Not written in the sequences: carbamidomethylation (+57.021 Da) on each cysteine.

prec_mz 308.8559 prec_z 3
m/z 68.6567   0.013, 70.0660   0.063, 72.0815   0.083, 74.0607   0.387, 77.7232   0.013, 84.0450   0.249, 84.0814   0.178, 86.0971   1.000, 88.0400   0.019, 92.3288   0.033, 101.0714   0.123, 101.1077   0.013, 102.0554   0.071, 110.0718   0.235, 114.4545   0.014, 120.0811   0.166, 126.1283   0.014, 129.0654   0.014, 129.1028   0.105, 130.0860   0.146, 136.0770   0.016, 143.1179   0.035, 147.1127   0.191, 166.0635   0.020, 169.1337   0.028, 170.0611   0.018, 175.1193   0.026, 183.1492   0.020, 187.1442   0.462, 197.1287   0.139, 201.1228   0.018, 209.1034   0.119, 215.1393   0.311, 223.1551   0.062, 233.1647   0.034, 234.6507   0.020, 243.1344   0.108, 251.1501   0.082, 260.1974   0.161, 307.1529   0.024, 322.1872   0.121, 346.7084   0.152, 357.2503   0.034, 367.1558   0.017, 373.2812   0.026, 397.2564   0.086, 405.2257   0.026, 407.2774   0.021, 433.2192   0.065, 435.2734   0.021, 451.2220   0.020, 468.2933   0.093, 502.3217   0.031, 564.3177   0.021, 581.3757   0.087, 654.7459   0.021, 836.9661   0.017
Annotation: 147.11 -> y1, 74.06 -> y1^2, 260.20 -> y2, 397.26 -> y3, 468.29 -> y4, 234.65 -> y4^2, 581.38 -> y5, 215.14 -> b2, 129.10 -> y1-18, 130.09 -> y1-17, 346.71 -> y6-18^2, 197.13 -> b2-18, 187.14 -> a2, 209.10 -> internal AH, 223.16 -> internal HL-28, 243.13 -> internal LE, 251.15 -> internal HL, 322.19 -> internal LAH, 435.27 -> internal LAHL, 84.05 -> immonium E-18, 84.08 -> immonium K-17, 86.10 -> immonium L/I, 101.11 -> immonium K, 102.06 -> immonium E, 110.07 -> immonium H
Possible identities: {"TLELAHLK": "99%"}
Molecular formula: C42H73N11O12; Calculated mass: 923.5440 Da; Mass error: +2.0 ppm; Explained intensity: 81%; From protein: Nesprin-2 (Syne2, Q6ZWQ0); Position in protein: 3283-3290; Species: Mus musculus; Order not fixed by the main ion series: T1-L2

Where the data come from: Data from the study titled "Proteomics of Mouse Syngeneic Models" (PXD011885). Species: Mus musculus. Conditions of this sample: strain: LLCsr; tumor type: lung cancer; extract: membrane-enriched fraction. enzyme=trypsin. The spectra come from Q Exactive, and fragmentation was by HCD.